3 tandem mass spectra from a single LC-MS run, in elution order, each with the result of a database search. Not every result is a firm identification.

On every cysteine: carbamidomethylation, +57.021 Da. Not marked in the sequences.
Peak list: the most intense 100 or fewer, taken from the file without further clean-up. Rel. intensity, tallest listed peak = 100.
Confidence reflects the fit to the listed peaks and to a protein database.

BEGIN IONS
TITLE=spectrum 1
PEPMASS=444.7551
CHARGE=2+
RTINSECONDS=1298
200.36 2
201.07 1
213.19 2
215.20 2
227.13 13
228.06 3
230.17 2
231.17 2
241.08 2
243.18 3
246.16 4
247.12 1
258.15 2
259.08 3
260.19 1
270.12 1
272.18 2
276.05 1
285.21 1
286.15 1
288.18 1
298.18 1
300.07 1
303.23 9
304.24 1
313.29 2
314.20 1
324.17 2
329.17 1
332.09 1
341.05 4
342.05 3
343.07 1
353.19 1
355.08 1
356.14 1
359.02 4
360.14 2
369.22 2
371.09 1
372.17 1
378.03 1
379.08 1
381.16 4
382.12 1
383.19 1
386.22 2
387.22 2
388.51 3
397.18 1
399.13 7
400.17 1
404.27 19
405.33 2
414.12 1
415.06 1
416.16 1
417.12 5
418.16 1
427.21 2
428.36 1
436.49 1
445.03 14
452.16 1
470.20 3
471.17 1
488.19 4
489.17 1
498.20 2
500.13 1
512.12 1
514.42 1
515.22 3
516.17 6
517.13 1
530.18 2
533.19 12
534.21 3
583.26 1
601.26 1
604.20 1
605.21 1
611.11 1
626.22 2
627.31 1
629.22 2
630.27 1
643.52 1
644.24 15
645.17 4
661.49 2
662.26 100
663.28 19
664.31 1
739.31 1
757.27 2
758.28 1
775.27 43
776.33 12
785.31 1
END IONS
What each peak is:
mz,ion
246.16,y(2) +VK
303.23,y(3) +G
404.27,y(4) +T
533.19,y(5) +E
662.26,y(6) +E
775.27,y(7) +I
227.13,b(2) +II
387.22,y(4)-NH3
515.22,y(5)-H2O
516.17,y(5)-NH3
644.24,y(6)-H2O
757.27,y(7)-H2O
405.33,y(4) iso1
517.13,y(5)-NH3 iso1
534.21,y(5) iso1
663.28,y(6) iso1
758.28,y(7)-H2O iso1
776.33,y(7) iso1
Putative peptide: IIEETGVK
Confidence in the match: good
Precursor error: -0.8 ppm
Share of listed intensity explained: 65%
Protein: Polyribonucleotide nucleotidyltransferase (pnp, P50849)
Position in protein: 580-587

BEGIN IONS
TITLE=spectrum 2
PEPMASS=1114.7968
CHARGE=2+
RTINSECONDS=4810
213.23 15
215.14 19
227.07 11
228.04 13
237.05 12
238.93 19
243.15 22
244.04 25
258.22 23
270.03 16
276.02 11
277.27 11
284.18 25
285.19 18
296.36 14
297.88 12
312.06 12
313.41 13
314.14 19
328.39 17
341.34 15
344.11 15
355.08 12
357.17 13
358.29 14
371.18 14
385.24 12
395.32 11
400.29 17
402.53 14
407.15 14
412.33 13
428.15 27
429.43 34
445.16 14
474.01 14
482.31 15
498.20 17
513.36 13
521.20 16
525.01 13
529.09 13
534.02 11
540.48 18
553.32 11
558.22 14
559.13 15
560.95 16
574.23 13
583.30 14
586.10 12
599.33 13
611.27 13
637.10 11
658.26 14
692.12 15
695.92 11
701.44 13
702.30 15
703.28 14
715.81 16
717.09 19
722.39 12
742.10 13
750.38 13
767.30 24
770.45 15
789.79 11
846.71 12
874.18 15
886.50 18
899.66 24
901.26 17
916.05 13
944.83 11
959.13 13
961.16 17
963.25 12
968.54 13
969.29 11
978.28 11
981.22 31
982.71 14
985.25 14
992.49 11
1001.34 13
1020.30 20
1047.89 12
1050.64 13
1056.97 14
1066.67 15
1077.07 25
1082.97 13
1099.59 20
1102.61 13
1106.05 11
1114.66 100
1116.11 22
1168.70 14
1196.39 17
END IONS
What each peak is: none
Putative peptide: unassigned

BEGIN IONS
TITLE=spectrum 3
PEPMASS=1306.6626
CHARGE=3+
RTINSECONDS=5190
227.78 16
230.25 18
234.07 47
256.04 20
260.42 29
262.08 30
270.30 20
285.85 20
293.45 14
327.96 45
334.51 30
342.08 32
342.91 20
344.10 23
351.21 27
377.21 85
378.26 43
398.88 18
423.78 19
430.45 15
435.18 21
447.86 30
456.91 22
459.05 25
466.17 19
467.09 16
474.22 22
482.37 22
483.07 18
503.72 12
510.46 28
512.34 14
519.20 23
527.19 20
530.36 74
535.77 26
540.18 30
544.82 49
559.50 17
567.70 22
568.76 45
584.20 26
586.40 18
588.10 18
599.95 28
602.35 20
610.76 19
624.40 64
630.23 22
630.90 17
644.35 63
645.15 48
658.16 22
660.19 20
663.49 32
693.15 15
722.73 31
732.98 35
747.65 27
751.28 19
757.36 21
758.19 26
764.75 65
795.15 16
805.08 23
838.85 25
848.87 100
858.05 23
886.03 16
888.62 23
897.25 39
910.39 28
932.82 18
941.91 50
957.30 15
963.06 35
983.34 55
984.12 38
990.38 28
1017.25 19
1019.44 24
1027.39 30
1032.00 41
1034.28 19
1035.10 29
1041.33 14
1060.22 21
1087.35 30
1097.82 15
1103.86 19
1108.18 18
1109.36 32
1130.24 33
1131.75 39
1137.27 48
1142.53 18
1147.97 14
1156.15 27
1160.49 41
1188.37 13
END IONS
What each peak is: none
Putative peptide: unidentified

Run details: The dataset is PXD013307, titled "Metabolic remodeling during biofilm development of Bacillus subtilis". The sample is from Bacillus subtilis subsp. subtilis NCIB 3610 = ATCC 6051 = DSM 10. Time-resolved study of metabolic remodeling during pellicle biofilm development in Bacillus subtilis, combining metabolomics, transcriptomics and proteomics. Biofilm cells were sampled at time points from 8 to 32 hours of growth; these runs are proteomic analyses of late biofilm time points. Cell pellets lysed in 6 M guanidine HCl with heating, methanol precipitation, reduction/alkylation (TCEP/CAA) in urea, overnight trypsin digestion, Strata-X desalting; peptides analysed by nanoLC-MS/MS on Orbitrap instruments. Sample details: strain: NCIB 3610; material: pellicle biofilm cells; time: 28 h. Cleavage enzyme: trypsin. Acquired with HCD fragmentation. Low-resolution MS/MS; allow 0.5 m/z on fragment masses.